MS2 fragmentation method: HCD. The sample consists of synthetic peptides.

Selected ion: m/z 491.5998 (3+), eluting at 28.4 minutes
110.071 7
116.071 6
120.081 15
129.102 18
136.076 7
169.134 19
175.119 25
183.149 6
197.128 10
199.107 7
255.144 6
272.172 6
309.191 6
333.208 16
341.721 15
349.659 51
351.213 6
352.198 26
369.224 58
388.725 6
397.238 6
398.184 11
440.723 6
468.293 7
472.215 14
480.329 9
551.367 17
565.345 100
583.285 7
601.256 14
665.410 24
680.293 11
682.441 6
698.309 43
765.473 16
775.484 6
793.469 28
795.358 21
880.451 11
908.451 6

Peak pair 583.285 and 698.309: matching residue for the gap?
The spacing of 115.024 matches aspartate (D), whose residue mass is 115.027.

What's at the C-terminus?
Residue: arginine (R).

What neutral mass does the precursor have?
(m/z − 1.00728) × 3 = 1471.778 Da.

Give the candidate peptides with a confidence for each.
PEAREDPIPVPPR, probability 0.99

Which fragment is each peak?
int PV-CO at 169.134 | y1 at 175.119 | int PV at 197.128 | a2 at 199.107 | y2-NH3 at 255.144 | y2 at 272.172 | b6++ at 349.659 | y3-H2O at 351.213 | y3-NH3 at 352.198 | y3 at 369.224 | b7++ at 398.184 | y4 at 468.293 | int ARED at 472.215 | y5 at 565.345 | b5 at 583.285 | b6 at 698.309 | y7 at 775.484 | b7 at 795.358 | a8 at 880.451 | b8 at 908.451

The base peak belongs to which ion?
That's y5 at m/z 565.345, in other words the last 5 residues (PVPPR), charge 1+.

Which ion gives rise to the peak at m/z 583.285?
m/z 583.285 is identified as b5, representing the first 5 residues (PEARE), charge 1+.

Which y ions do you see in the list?
y1, y2, y3, y4, y5 and y7.